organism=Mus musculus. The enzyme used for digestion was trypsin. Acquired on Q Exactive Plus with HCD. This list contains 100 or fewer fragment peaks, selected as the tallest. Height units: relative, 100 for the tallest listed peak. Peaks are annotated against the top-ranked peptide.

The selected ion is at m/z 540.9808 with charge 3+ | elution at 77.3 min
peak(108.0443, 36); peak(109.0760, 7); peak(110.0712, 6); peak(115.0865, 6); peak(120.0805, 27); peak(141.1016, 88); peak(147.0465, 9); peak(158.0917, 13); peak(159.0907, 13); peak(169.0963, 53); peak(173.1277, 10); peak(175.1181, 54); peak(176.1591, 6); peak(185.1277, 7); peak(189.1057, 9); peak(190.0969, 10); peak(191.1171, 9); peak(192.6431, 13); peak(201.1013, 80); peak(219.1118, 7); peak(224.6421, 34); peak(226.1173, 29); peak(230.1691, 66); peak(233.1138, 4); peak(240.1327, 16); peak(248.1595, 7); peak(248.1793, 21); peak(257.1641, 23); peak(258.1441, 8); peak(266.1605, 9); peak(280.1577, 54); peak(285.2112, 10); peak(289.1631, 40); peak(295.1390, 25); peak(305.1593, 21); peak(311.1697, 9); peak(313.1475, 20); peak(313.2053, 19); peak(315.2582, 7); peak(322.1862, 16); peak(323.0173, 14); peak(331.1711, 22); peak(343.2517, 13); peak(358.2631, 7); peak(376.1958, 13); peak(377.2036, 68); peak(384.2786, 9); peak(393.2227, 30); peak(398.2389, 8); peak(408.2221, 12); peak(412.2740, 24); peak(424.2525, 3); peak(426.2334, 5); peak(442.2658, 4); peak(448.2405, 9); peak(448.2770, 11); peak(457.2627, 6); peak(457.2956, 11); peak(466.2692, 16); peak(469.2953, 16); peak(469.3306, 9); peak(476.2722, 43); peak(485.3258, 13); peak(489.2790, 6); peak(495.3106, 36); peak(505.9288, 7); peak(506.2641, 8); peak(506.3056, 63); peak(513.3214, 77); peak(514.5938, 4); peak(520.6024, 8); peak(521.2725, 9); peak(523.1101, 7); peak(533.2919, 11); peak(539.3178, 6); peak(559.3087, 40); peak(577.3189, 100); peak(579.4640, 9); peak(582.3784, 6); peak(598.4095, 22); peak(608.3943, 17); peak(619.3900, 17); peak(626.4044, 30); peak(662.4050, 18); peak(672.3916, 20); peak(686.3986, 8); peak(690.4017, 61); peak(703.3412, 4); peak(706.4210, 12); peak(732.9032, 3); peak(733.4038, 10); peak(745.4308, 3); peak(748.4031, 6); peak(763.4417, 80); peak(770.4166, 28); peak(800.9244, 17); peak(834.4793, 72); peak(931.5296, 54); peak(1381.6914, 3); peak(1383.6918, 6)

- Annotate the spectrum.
  y1 175.1181
y2 322.1862
y3 393.2227
y4 506.3056
y5 619.3900
y6 706.4210
y7 763.4417
y8 834.4793
y9 931.5296
y9++ 466.2692
b1 377.2036
b2 476.2722
b3 577.3189
b4 690.4017
y1-NH3 158.0917
y2-NH3 305.1593
y3-NH3 376.1958
y4-NH3 489.2790
y7-H2O 745.4308
y9-H2O++ 457.2627
b2-CH4SO 412.2740
b3-CH4SO 513.3214
b3-H2O 559.3087
b4-CH4SO 626.4044
b4-H2O 672.3916
a2 448.2770
a4 662.4050
internal PAG 226.1173
internal GSI-H2O 240.1327
internal GSI 258.1441
internal PAGS 313.1475
internal PAGSI 426.2334
internal PAGSIL 539.3178
Imm-F 120.0805
intact tag 230.1691

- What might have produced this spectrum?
  [+229.1629]-M[+15.9949]VTIPAGSILAFR
Conf.: 0.99
Alternative assignments: n/a

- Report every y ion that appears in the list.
  y1, y2, y3, y4, y5, y6, y7, y8 and y9.

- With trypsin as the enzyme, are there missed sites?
  Count: 0.

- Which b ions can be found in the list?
  b1, b2, b3 and b4.

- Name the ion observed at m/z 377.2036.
  The m/z 377.2036 peak is b1, meaning the first residue (M), charge 1+.